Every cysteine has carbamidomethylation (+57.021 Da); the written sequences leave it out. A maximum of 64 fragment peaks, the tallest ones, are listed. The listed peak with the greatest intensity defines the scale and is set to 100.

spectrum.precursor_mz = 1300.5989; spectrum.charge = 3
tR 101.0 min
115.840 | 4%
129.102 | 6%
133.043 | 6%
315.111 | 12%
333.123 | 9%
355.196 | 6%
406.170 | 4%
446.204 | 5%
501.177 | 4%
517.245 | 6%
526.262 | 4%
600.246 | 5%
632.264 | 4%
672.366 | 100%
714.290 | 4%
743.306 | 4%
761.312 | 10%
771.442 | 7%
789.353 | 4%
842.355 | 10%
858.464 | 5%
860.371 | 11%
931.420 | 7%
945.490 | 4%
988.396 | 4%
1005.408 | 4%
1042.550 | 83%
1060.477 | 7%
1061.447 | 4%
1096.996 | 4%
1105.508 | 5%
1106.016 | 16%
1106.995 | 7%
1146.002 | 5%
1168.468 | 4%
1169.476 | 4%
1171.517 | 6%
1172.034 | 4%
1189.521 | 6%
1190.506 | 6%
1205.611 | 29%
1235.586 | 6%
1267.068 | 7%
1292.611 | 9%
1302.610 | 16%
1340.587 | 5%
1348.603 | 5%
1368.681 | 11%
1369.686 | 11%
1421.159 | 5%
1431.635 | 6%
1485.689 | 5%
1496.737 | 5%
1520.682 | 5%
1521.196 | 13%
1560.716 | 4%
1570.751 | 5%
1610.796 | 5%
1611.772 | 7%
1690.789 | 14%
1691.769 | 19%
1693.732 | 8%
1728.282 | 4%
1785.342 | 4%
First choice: ATCLADEVAEEIEKMPCENVNQYYPSSVPGSGNLK
Reliability: almost certain, 99%
Modifications: only the fixed ones | Chemical formula: C165H259N43O60S3 | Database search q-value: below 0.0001 | Measured neutral mass: 3898.775 Da
Annotated peaks: 672.366 y7 | 771.442 y8 +V | 858.464 y9 +S | 945.490 y10 +S | 1042.550 y11 +P | 1205.611 y12 +Y | 1368.681 y13 +Y | 1496.737 y14 +Q | 1610.796 y15 +N | 1105.508 y20++ | 1520.682 y27++ | 333.123 b3 +ATC | 446.204 b4 +L | 517.245 b5 +A | 632.264 b6 +D | 761.312 b7 +E | 860.371 b8 +V | 931.420 b9 +A | 1060.477 b10 +E | 1189.521 b11 +E | 1302.610 b12 +I | 1431.635 b13 +E | 1690.789 b15 +KM | 1691.769 b30++ | 129.102 y1-H2O | 1096.996 y20-NH3++ | 315.111 b3-H2O | 743.306 b7-H2O | 842.355 b8-H2O | 406.170 NQY internal | 501.177 PCEN internal | 526.262 PGSGNL internal | 600.246 PCENV internal | 714.290 PCENVN internal | 133.043 immonium C(cam) | 1369.686 y13 isotope

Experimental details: The sample: material: tempeh; extract: SDS lysate, S-Trap tryptic peptides. Proteolysis was carried out with trypsin. Instrument: Orbitrap Exploris 480 (fragmentation by HCD).